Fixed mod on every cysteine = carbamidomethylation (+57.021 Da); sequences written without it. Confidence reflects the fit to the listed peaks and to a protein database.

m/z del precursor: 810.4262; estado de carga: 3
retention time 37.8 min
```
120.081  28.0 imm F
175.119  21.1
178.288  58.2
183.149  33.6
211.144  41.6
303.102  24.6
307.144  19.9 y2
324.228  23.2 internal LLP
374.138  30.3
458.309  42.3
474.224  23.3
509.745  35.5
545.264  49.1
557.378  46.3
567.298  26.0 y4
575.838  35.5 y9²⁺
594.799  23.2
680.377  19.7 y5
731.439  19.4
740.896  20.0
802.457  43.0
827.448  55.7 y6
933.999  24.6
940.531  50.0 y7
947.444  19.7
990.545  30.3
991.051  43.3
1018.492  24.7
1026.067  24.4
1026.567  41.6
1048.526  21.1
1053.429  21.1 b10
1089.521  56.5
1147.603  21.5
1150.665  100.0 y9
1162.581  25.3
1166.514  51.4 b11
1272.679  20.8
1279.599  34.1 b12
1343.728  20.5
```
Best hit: ACGYAKEESGLLPLIFLFLCK - strong
Modified residues: only the fixed ones; Molecular formula: C113H177N25O30S2; Matched intensity: 34%; Cleavages seen: 8 of 20; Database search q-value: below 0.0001; Source protein: Serine/threonine-protein kinase 31 (Stk31, Q99MW1); Taxon: Mus musculus; Observed mass: 2428.257 Da; Residues whose order the peaks leave open: A1-G10, P13-L14, F18-L19, C20-K21

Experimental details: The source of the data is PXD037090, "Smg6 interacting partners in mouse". Species: Mus musculus. Conditions of this sample: material: chromatoid body from testis; genotype: Smg6 germ-cell conditional knockout (Ngn3-Cre); extract: DDX4 immunoprecipitation (chromatoid body isolation). The protein sample was treated with trypsin for digestion. Instrument and fragmentation method: LTQ Orbitrap Elite, HCD.